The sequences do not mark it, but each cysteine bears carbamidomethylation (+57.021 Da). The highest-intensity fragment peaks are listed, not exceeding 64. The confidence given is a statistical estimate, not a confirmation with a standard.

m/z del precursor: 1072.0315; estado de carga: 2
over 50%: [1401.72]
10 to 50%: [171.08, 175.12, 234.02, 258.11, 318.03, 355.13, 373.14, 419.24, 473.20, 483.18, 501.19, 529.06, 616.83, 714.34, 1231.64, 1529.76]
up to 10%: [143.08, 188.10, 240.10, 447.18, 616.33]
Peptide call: AGLP(ox)GSDGAP(ox)GPP(ox)GTSLMLPFR 35%; alternatively anything else 65%
Neutral mass: 2142.048 Da
Annotated peaks: 1401.72 y13 | 373.14 internal-P(ox)GSD | 419.24 y3 | 258.11 internal-P(ox)GS | 501.19 internal-P(ox)GSDGA | 1231.64 y11 | 175.12 y1 | 616.83 y11 2+ M+1 | 1529.76 y15 | 616.33 y11 2+ | 240.10 internal-P(ox)GS-H2O

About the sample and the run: Sample from Homo sapiens. Sample conditions: material: Achilles tendon; extract: fascicle (laser capture). enzyme=trypsin. Acquired on Q Exactive.